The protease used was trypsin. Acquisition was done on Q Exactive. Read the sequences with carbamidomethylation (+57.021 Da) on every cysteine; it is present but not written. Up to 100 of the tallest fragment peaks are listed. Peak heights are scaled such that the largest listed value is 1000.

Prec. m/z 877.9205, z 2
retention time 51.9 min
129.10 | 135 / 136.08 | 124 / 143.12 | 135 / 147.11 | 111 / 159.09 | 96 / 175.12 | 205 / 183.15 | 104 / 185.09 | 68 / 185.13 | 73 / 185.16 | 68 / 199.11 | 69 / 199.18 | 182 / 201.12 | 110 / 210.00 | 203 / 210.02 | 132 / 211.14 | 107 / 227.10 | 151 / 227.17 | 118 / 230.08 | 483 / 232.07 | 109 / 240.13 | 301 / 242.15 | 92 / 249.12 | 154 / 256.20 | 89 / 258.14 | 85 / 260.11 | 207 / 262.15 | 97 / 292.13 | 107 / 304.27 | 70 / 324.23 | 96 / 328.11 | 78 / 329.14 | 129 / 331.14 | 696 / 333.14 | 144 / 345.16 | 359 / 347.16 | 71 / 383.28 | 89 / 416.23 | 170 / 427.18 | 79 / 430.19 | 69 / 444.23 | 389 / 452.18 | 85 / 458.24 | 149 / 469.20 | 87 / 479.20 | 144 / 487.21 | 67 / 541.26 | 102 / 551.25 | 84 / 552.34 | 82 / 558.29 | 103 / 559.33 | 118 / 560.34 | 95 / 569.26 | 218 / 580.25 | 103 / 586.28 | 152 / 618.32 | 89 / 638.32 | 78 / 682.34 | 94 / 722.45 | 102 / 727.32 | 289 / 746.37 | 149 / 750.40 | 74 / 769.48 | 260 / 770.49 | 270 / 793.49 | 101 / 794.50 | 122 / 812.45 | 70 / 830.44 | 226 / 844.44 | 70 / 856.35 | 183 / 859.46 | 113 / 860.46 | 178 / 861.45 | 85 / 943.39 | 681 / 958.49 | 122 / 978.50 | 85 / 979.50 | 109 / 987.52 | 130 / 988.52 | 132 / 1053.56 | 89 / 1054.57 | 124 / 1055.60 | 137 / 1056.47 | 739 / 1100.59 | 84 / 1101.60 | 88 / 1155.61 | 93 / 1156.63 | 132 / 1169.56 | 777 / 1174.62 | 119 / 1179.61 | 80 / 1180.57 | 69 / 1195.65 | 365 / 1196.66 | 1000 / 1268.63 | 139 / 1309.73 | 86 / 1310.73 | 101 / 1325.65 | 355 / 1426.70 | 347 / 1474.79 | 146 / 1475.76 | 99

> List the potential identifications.
#1 DNVTGVILSEFTGCSR - high, 99%

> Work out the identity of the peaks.
175.12 is y1, 230.08 is b2, 240.13 is internal VTG-H2O, 258.14 is internal VTG, 262.15 is y2, 329.14 is b3, 430.19 is b4, 469.20 is b5-H2O, 479.20 is y4, 487.21 is b5, 569.26 is b6-NH3, 580.25 is y5, 586.28 is b6, 682.34 is b7-NH3, 727.32 is y6, 812.45 is b8, 856.35 is y7, 943.39 is y8, 1056.47 is y9, 1169.56 is y10, 1268.63 is y11, 1325.65 is y12, 1426.70 is y13
Probably co-isolated: VCALIPDDVPILLDAK, 2+, precursor 876.48. Ions: 147.11 is y1, 260.11 is b2, 331.14 is b3, 444.23 is b4, 769.48 is y7, 1195.65 is y11